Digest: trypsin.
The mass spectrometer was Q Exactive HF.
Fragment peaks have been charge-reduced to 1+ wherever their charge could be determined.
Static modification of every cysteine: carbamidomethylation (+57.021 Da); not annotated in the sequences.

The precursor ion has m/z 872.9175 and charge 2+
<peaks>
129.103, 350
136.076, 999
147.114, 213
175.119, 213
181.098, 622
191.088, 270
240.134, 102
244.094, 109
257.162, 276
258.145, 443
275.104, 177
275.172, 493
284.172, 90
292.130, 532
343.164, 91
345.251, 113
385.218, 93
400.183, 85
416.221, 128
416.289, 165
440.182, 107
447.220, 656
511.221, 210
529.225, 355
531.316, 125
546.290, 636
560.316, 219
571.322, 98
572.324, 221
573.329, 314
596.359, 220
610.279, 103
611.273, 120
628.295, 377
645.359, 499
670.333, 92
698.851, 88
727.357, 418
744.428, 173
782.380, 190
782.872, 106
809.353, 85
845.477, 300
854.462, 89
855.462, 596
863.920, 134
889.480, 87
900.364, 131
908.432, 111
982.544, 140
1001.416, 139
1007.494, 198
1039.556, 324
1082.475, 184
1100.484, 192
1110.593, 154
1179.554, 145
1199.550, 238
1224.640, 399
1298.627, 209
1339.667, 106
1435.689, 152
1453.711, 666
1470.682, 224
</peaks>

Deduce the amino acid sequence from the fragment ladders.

The 2+ precursor ion, m/z 872.9175, has neutral mass 1743.820 Da.

y series, C-terminal residue first, counted from water plus a proton (19.018):
y1 147.114: +128.096 = K
y2 275.172: +128.058 = Q
y4 447.220: +172.048 = a gap that may be D + G (this step gives no order)
y5 546.290: +99.070 = V
y6 645.359: +99.069 = V
y7 744.428: +99.069 = V
y8 845.477: +101.049 = T
y9 982.544: +137.067 = H
y10 1039.556: +57.012 = G
y11 1110.593: +71.037 = A
y12 1224.640: +114.047 = N
y13 1339.667: +115.027 = tentatively D
y? 1453.711: +114.044 = tentatively N, or G + G
The last y ion falls 291.12 short of MH+, which corresponds to a gap that may be Q + Y (this step gives no order)

Start at 1.007 (a proton) and follow the b series from the N-terminus:
b2 292.130: +291.123 = a gap that may be Q + Y (this step gives no order)
b? 900.364: +608.234 = a gap of unknown composition
b? 1001.416: +101.052 = T
b? 1100.484: +99.068 = V
b? 1199.550: +99.066 = V
b? 1298.627: +99.077 = V
b? 1470.682: +172.055 = a gap that may be D + G (this step gives no order)
From the final b ion to the whole peptide (MH+ minus water): 256.14 = a gap that may be K + Q, or Q + Q (this step gives no order)

Putting the steps together: [gap 291.123][gap 114.044][gap 115.027]NAGHTVVV[gap 172.055]QK. This is not a full sequence.

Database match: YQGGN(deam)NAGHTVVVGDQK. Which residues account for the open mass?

Gap 291.123 -> YQ (291.122)
Gap 114.044 -> GG (114.043)
Gap 115.027 -> N(deam) (115.027)
Gap 172.055 -> GD (172.048)
Total: 1743.818 Da calculated, 1743.820 Da from the precursor.

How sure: strong, 95%
Ions assigned: y1-H2O (129.103), imm Y (136.076), y1 (147.114), int DQ (244.094), y2-H2O (257.162), y2-NH3 (258.145), b2-NH3 (275.104), y2 (275.172), b2 (292.130), int VGDQ (400.183), y4 (447.220), y5 (546.290), y6 (645.359), y13++ (670.333), y14++ (698.851), y15++ (727.357), y7 (744.428), y16-H2O++ (782.380), y16-NH3++ (782.872), y8 (845.477), precursor-H2O++ (863.920), b9 (900.364), y9 (982.544), b10 (1001.416), y10 (1039.556), b11-H2O (1082.475), b11 (1100.484), y11 (1110.593), b12 (1199.550), y12 (1224.640), b13 (1298.627), y13 (1339.667), y15-H2O (1435.689), y15 (1453.711), b15 (1470.682)